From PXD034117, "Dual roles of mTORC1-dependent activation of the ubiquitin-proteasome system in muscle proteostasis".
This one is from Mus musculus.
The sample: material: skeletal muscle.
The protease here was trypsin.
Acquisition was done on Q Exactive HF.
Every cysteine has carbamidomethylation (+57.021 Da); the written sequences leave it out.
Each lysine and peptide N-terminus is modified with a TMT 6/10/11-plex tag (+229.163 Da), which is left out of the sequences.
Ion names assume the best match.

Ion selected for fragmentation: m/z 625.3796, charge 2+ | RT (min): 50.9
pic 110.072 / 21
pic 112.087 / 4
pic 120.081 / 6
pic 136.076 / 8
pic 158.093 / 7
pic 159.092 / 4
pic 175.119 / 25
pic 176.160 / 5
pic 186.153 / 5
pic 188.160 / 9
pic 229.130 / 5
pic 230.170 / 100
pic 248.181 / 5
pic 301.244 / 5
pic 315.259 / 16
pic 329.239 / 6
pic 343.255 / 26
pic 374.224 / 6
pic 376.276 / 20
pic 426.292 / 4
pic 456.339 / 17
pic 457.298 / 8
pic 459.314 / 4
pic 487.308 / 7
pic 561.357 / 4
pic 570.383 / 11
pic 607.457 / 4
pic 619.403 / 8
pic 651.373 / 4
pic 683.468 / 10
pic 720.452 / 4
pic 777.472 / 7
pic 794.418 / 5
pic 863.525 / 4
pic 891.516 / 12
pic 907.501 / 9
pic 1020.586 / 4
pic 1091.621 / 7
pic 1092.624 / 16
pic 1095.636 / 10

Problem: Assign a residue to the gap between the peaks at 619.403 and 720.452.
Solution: The interval measures 101.049 and matches threonine (T), residue mass 101.048.

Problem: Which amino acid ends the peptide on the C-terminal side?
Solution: R, that is, arginine.

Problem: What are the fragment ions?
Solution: 175.119 (y1 +R) | 794.418 (y7) | 907.501 (y8 +I) | 343.255 (b1 +L) | 456.339 (b2 +I) | 619.403 (b3 +Y) | 720.452 (b4 +T) | 777.472 (b5 +G) | 891.516 (b6 +N) | 158.093 (y1-17) | 229.130 (y2-17) | 315.259 (a1) | 863.525 (a6) | 112.087 (imm. R-17) | 136.076 (imm. Y) | 230.170 (tag ion)

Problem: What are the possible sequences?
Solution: LIYTGNLAR, probability 99%

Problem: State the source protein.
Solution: Transmembrane protein 70, mitochondrial (Tmem70, Q921N7), residues 90 to 98.

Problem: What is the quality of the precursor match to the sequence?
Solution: Against the calculated m/z of 625.3769, the error is +4.3 ppm.

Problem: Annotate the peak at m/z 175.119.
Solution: The m/z 175.119 peak is y1, meaning the last residue (R), charge 1+.

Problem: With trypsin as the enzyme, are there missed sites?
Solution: No site was missed.